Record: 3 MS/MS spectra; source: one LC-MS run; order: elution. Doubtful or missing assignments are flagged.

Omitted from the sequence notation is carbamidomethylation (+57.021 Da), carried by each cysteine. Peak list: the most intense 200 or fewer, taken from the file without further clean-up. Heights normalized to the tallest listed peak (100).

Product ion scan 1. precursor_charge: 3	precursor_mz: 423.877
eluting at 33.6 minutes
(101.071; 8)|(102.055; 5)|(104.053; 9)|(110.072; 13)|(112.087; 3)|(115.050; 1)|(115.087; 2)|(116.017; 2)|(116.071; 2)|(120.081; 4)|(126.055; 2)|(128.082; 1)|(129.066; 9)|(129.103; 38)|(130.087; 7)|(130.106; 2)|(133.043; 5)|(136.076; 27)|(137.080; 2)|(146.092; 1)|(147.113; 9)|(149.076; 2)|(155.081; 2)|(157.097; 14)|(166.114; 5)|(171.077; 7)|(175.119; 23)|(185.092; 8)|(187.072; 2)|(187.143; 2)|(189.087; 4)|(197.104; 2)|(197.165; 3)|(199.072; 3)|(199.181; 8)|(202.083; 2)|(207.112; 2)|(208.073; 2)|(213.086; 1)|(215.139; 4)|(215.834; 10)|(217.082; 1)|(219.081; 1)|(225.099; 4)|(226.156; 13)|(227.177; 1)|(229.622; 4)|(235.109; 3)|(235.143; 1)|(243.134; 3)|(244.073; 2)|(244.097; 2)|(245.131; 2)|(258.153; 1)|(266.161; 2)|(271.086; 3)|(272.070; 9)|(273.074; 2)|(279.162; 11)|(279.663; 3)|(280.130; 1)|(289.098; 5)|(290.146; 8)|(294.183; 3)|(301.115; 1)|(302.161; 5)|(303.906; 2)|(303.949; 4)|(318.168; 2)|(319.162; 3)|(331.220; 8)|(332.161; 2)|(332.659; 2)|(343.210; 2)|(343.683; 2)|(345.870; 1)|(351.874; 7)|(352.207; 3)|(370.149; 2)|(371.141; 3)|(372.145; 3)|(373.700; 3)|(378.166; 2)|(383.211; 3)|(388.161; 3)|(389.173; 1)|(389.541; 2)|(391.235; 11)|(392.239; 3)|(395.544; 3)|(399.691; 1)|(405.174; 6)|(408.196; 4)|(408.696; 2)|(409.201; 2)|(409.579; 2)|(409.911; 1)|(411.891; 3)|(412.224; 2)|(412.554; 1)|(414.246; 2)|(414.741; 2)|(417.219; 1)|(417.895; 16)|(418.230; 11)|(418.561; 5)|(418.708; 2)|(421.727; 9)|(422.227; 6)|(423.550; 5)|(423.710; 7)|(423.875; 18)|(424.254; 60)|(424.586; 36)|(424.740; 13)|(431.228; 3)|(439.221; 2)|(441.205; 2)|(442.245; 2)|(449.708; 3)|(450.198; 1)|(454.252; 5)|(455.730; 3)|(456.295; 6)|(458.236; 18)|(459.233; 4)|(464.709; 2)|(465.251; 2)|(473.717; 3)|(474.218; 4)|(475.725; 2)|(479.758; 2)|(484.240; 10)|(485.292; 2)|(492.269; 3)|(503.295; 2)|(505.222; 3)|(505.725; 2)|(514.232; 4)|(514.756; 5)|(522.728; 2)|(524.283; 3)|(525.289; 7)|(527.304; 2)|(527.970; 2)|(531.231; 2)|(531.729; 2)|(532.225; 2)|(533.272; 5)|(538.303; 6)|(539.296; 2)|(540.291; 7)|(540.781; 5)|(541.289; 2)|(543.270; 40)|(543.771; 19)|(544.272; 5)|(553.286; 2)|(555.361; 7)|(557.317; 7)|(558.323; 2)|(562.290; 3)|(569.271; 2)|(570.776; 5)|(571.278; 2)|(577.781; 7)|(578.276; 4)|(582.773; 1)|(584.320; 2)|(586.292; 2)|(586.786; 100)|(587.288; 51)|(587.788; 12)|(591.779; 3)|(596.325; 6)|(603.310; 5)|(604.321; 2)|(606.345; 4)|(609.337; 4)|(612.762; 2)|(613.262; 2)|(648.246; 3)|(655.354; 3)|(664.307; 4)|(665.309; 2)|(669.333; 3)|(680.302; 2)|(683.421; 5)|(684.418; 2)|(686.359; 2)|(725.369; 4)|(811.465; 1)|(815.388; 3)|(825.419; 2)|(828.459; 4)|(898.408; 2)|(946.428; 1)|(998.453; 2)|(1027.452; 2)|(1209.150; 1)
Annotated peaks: imm E = 102.055; imm R-NH3 = 112.087; a2 = 157.097; y2^2+ = 166.114; y1 = 175.119; b2 = 185.092; internal SGG = 202.083; y4^2+ = 279.162; y4^2+ M+1 = 279.663; internal GGEG = 301.115; y2 = 331.220; y5^2+ = 343.683; y7^2+ = 421.727; y7^2+ M+1 = 422.227; parent^3+ = 423.875; y9^2+ = 514.756; y4-NH3 = 540.291; y10^2+ = 543.270; y10^2+ M+1 = 543.771; y10^2+ M+2 = 544.272; y4 = 557.317; y4 M+1 = 558.323; y11-H2O^2+ = 577.781; y11^2+ = 586.786; y11^2+ M+1 = 587.288; y11^2+ M+2 = 587.788; y5-NH3 = 669.333; y5 = 686.359; y7-NH3 = 825.419
Putative peptide: PSGGEGVEPERR (prob. 0.99)
PTMs: none
Calculated mass: 1268.6109 Da

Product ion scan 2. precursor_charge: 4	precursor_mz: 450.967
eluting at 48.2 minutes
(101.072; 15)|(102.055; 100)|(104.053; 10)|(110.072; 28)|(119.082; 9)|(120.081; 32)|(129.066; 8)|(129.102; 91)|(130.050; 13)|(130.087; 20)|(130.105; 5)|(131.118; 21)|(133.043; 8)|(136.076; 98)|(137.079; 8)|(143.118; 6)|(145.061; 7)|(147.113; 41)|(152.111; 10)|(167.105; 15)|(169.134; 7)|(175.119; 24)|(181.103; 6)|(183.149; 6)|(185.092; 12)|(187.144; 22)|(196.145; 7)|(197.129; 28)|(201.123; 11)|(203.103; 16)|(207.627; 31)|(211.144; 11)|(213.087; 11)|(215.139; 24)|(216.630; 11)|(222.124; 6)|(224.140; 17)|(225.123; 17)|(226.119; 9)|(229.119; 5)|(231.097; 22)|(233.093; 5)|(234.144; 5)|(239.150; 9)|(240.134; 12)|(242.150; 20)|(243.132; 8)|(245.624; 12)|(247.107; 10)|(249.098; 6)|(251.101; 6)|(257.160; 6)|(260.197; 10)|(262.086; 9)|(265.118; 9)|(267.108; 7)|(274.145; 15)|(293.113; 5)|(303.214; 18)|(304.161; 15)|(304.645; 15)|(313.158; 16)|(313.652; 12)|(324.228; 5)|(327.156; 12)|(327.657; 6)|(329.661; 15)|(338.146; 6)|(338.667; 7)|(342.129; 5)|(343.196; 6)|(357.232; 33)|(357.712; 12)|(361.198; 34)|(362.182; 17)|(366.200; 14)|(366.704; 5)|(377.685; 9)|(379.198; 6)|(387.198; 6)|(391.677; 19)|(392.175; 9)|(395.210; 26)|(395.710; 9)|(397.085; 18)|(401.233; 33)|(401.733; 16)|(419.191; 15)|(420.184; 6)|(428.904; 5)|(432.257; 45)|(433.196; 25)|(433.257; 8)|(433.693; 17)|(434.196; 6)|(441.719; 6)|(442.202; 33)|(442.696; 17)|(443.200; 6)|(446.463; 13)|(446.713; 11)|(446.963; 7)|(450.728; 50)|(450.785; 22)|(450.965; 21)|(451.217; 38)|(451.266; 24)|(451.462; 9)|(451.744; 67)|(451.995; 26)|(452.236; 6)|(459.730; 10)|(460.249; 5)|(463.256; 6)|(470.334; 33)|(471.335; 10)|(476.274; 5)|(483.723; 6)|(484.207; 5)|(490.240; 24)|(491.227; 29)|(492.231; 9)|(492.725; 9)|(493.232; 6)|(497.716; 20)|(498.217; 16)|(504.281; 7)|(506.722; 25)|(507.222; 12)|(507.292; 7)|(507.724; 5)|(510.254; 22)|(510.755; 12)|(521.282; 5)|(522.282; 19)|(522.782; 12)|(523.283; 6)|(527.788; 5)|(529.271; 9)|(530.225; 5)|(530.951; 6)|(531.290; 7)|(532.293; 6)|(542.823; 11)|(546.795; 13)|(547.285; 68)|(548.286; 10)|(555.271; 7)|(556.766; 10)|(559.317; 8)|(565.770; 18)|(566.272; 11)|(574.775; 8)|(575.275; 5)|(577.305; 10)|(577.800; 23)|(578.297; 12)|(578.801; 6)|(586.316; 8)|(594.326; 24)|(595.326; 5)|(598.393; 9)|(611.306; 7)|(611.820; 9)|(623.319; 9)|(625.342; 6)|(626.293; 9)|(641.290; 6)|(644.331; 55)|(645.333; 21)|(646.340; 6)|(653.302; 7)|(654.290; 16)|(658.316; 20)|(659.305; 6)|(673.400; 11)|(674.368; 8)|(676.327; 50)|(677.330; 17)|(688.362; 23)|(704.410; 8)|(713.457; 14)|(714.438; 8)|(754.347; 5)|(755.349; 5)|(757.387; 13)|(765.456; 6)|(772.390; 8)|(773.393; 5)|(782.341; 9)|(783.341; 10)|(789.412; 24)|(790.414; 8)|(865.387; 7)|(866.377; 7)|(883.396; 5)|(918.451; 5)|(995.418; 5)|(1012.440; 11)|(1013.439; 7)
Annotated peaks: a1 = 101.072; imm E = 102.055; imm H = 110.072; y1-H2O = 129.102; y1-NH3 = 130.087; y1-H2O M+1 = 130.105; imm Y = 136.076; imm Y M+1 = 137.079; y1 = 147.113; y2^2+ = 152.111; b3-H2O^2+ = 181.103; internal E(-18.01)T-CO = 185.092; internal TE-CO = 203.103; y3-H2O^2+ = 207.627; internal E(-18.01)T = 213.087; internal EL-CO = 215.139; y3^2+ = 216.630; b2-H2O = 224.140; b2-NH3 = 225.123; internal TE = 231.097; b2 = 242.150; internal EL = 243.132; b4-H2O^2+ = 245.624; internal HE-H2O = 249.098; internal EY-CO = 265.118; internal HE = 267.108; y4^2+ = 274.145; internal EY = 293.113; y2 = 303.214; b5-H2O^2+ = 327.156; b5-H2O^2+ M+1 = 327.657; y5-H2O^2+ = 329.661; y5^2+ = 338.667; internal E(-18.01)TE = 342.129; b3-H2O = 361.198; b3-NH3 = 362.182; b6^2+ = 391.677; b6^2+ M+1 = 392.175; y6^2+ = 395.210; y6^2+ M+1 = 395.710; y3 = 432.257; b7-H2O^2+ = 433.196; y3 M+1 = 433.257; b7^2+ = 442.202; parent-H2O^4+ = 446.463; parent-NH3^4+ = 446.713; parent-NH3^4+ M+1 = 446.963; parent^4+ = 450.965; parent^4+ M+1 = 451.217; y7^2+ = 459.730; b4-H2O = 490.240; b4-NH3 = 491.227; b4-NH3 M+1 = 492.231; b4-NH3 M+2 = 493.232; b8-H2O^2+ = 497.716; b8-H2O^2+ M+1 = 498.217; b8^2+ = 506.722; b8^2+ M+1 = 507.222; b8^2+ M+2 = 507.724; y8^2+ = 510.254; y8^2+ M+1 = 510.755; y4-H2O = 529.271; internal EDER = 530.225; y4 = 547.285; y4 M+1 = 548.286; y9-H2O^2+ = 556.766; y9^2+ = 565.770; y9^2+ M+1 = 566.272; b5-H2O = 653.302; b5-NH3 = 654.290; y5-H2O = 658.316; y5-NH3 = 659.305; y5 = 676.327; y5 M+1 = 677.330; a6 = 754.347; y6-NH3 = 772.390; y6-NH3 M+1 = 773.393; b6 = 782.341; y6 = 789.412; y6 M+1 = 790.414; b7-H2O = 865.387; b7-NH3 = 866.377; b7 = 883.396; y7 = 918.451; b8-NH3 = 995.418; b8 = 1012.440; b8 M+1 = 1013.439
Putative peptide: QLHEYE(-18.01)TELEDERK (prob. 0.65); alternatively QLHE(-18.01)YETELEDERK (prob. 0.15); alternatively QLHEYET(-18.01)ELEDERK (prob. 0.05)
Positional isomers that this scan does not fully resolve.

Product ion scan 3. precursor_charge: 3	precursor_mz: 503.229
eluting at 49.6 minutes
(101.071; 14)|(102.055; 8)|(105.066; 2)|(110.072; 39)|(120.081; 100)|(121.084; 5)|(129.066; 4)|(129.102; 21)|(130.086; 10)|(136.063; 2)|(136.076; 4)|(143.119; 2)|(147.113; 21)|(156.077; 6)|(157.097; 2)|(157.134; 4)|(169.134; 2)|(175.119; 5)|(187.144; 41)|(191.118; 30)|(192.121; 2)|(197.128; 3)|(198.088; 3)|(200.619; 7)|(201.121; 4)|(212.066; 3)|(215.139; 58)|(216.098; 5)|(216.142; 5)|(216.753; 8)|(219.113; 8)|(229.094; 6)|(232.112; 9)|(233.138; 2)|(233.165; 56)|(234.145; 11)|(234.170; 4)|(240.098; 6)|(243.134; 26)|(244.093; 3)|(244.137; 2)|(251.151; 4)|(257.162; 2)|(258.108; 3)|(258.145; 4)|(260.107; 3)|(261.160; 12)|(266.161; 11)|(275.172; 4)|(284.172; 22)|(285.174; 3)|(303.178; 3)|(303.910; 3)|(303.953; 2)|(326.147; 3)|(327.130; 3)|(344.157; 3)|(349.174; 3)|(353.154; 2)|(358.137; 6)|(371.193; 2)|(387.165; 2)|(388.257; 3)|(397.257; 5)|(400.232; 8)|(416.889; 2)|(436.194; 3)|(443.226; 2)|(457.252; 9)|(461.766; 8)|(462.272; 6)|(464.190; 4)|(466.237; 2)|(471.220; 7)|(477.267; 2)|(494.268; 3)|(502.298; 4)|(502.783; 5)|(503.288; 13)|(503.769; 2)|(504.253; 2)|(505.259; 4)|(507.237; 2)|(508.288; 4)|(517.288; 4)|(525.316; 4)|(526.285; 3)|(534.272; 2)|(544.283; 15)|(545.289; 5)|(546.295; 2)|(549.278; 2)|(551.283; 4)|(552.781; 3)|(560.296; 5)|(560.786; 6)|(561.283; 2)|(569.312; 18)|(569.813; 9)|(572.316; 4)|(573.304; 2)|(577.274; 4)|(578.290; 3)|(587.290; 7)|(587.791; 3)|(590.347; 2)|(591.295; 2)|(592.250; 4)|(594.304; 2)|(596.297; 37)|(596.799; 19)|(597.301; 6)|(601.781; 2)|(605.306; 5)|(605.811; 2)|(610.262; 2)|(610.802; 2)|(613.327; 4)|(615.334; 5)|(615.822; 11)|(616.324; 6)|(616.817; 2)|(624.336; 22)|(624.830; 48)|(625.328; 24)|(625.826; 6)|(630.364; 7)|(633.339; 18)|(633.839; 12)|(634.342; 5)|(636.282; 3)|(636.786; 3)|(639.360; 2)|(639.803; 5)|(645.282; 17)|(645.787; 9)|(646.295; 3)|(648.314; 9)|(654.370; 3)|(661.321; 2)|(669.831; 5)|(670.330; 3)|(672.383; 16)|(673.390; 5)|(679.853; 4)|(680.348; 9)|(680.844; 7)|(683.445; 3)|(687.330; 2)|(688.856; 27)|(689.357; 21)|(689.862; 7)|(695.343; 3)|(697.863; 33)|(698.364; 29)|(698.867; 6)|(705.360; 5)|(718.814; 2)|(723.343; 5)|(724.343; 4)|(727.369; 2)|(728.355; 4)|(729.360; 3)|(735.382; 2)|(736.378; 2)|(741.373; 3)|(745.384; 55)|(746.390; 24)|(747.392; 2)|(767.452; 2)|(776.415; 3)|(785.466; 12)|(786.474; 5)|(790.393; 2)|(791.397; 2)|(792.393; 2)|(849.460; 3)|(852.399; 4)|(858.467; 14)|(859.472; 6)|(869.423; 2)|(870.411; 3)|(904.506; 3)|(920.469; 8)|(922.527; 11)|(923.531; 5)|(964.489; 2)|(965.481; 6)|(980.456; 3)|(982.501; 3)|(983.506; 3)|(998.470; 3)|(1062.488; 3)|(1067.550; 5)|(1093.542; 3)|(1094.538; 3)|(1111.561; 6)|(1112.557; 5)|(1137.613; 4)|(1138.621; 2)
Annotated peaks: imm F = 120.081; imm F M+1 = 121.084; y1 = 175.119; a2 = 191.118; a2 M+1 = 192.121; y4^2+ = 200.619; y4^2+ M+1 = 201.121; b2 = 219.113; y3 = 303.178; y4 = 400.232; y5 = 457.252; y6 = 544.283; y6 M+1 = 545.289; y6 M+2 = 546.295; b5 = 549.278; y11-H3PO4^2+ = 552.781; y12-H3PO4^2+ = 596.297; y12-H3PO4^2+ M+1 = 596.799; y12-H3PO4^2+ M+2 = 597.301; y12-H2O^2+ = 636.282; y12-H2O^2+ M+1 = 636.786; y12^2+ = 645.282; y12^2+ M+1 = 645.787; y13-H3PO4^2+ = 669.831; y13-H3PO4^2+ M+1 = 670.330; y13^2+ = 718.814; y8 = 792.393
Putative peptide: AFSSRS(+79.97)FTSGPGAR (prob. 0.15); alternatively AFSSRSFT(+79.97)SGPGAR (prob. 0.15); alternatively AFSS(+79.97)RSFTSGPGAR (prob. 0.15); alternatively AFS(+79.97)SRSFTSGPGAR (prob. 0.15); alternatively anything else (prob. 0.40)
Positional isomers that this scan does not fully resolve.

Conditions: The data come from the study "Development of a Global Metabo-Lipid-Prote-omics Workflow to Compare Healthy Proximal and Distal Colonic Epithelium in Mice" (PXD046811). Species of origin: Mus musculus. Proximal and distal colonic epithelium of healthy wild-type mice were compared using a combined metabolomics, lipidomics and proteomics workflow. Each colon region was sampled from four mice in three biopsies each. The proteomics data are label-free. Experimental condition: genotype: wild type; health: healthy. Proteolysis: trypsin. Fragment spectra were generated by HCD and measured on Q Exactive HF-X.